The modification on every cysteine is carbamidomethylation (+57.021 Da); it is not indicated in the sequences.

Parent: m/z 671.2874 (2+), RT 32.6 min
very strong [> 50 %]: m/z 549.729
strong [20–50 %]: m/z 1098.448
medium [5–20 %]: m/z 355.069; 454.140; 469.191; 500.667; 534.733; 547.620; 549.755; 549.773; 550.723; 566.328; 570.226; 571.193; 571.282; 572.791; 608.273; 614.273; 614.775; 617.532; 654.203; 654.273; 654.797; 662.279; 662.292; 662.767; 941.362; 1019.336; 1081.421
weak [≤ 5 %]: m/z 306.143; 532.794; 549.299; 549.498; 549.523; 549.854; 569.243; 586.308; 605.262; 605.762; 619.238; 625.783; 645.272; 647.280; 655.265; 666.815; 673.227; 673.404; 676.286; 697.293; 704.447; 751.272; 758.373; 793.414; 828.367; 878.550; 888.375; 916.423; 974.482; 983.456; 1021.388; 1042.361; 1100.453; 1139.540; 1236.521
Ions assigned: 645.27 -> y(4)+ | 758.37 -> y(5)+ | 1098.45 -> y(7)+ | 549.73 -> y(7)++ | 697.29 -> b(5)+ | 1081.42 -> y(7)-NH3+ | 605.26 -> y(8)-NH3++ | 662.28 -> precursor-H2O++ | 662.77 -> precursor-NH3++ | 605.76 -> y(8)-NH3++ 13C
Candidates:
1. DKPY(+79.97)LYCFR, 90%
Calculated mass: 1340.5625 Da
Intensity explained: 40%
Backbone bonds with an ion: 3 of 8
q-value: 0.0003
Observed mass: 1340.560 Da
Residues whose order the peaks leave open: D1-K2, P3-Y4, Y6-R9

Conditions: Taxon: Homo sapiens. Conditions of this sample: strain: HEK293T; material: cell lysate; extract: TiO2 phosphopeptide enrichment. Proteins were digested with trypsin.